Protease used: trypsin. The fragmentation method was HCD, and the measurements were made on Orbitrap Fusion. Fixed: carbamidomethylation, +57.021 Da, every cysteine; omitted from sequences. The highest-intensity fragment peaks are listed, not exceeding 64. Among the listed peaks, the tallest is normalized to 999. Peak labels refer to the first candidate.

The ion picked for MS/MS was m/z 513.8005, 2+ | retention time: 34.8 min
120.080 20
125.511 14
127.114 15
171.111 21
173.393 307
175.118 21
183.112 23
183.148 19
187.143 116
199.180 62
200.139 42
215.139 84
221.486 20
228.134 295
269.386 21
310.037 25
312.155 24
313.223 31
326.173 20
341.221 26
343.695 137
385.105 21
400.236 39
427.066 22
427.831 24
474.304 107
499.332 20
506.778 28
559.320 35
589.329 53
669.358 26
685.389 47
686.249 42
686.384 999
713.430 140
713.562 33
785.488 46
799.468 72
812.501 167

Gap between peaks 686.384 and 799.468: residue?
A difference of 113.084 is observed; it matches leucine or isoleucine (L/I), residue mass 113.084.

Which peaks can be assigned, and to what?
175.118 (y1), 474.304 (y4), 589.329 (y5), 686.384 (y6), 343.695 (y6^2), 799.468 (y7), 400.236 (y7^2), 228.134 (b3), 341.221 (b4), 669.358 (y6-NH3), 200.139 (a3), 313.223 (a4), 171.111 (internal GL), 312.155 (internal PDV), 326.173 (internal LPD)

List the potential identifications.
GGLLPDVLSR (99%)

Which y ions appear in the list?
y1, y4, y5, y6 and y7.

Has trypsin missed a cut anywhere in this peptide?
No missed cleavages.

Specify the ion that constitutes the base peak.
The peak at m/z 686.384 is the ion y6, which here means the last 6 residues (PDVLSR), charge 1+.

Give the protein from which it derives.
Exosortase/archaeosortase family protein (FEAC_19030, A0A0D8FSP1), residues 7 to 16.